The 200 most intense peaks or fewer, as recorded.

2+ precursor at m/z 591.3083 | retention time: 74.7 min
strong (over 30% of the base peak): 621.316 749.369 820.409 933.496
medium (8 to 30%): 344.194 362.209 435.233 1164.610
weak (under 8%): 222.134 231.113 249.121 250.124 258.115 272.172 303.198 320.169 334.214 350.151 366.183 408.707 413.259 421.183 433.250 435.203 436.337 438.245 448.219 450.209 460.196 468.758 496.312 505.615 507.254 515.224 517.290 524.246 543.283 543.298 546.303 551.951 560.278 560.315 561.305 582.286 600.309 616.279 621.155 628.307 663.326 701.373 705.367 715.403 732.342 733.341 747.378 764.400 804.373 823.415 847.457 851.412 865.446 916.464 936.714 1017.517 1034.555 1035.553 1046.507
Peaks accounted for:
* 820.409 = y6
* 749.369 = y5
* 933.496 = y7
* 621.316 = y4
* 435.233 = y3
* 344.194 = b3-18
* 362.209 = b3
* 543.298 = b5-18
* 231.113 = b2-18
* 249.121 = b2
* 561.305 = b5
* 433.250 = b4
* 272.172 = y2
* 747.378 = b6
* 334.214 = a3
* 350.151 = WY internal
* 1017.517 = y8-17
* 1034.555 = y8
* 916.464 = y7-17
* 732.342 = y5-17
ID: FTIAQWYPR
Match probability: 0.99
Close rivals: -
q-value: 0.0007
Peptide ends: one end was not made by the enzyme

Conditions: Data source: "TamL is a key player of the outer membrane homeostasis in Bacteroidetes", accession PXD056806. The sample is from Flavobacterium johnsoniae. Sample details: medium: CYE medium. Peptides were generated by digestion with trypsin. Acquired on timsTOF Pro.